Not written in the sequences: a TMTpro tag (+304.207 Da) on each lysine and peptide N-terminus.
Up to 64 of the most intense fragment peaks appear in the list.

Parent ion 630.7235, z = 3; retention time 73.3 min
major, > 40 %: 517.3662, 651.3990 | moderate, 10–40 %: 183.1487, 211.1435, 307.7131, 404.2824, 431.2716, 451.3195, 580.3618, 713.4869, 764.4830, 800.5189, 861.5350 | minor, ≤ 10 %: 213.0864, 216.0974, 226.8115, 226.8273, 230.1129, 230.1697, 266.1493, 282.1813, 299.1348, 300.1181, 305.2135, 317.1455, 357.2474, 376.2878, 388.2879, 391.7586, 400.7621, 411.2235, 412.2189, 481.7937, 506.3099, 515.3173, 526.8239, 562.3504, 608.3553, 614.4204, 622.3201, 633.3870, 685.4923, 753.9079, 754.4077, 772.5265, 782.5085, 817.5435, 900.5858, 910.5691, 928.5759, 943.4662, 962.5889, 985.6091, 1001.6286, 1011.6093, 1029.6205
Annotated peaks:
ion	m/z
y1	451.3195
y2	580.3618
y3	651.3990
y4	764.4830
y5	861.5350
y5^2+	431.2716
y6	962.5889
y6^2+	481.7937
b1	404.2824
b2	517.3662
b3	614.4204
b4	713.4869
b5	800.5189
b6	928.5759
b7	1029.6205
y2-H2O	562.3504
y3-H2O	633.3870
b5-H2O	782.5085
b6-H2O	910.5691
b7-H2O	1011.6093
a1	376.2878
a4	685.4923
a5	772.5265
a6	900.5858
a7	1001.6286
internal LP-CO	183.1487
internal LP	211.1435
internal SQ	216.0974
internal QT	230.1129
internal PLA	282.1813
internal SQT-H2O	299.1348
internal SQT	317.1455
internal PLAE	411.2235
internal PVSQ	412.2189
intact tag	305.2135
Assignment: VLPVSQTPLAEK (high, 99%)
Modifications: only the fixed ones | Elemental formula: C74[13C]14H150N16[15N]4O24 | Theoretical neutral mass: 1889.1483 Da | Matched intensity: 83% | Organism: Bdellovibrio bacteriovorus | Order not shown by the fragments: none

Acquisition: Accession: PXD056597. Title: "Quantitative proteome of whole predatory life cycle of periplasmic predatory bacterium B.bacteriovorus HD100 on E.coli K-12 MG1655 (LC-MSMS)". The sample was sourced from Bdellovibrio bacteriovorus HD100. Sample details: strain: HD100 and K-12 MG1655; material: cell pellet; genotype: wild type; medium: Ca/HEPES buffer. Protease for the digest: trypsin. Data were collected on Orbitrap Fusion Lumos.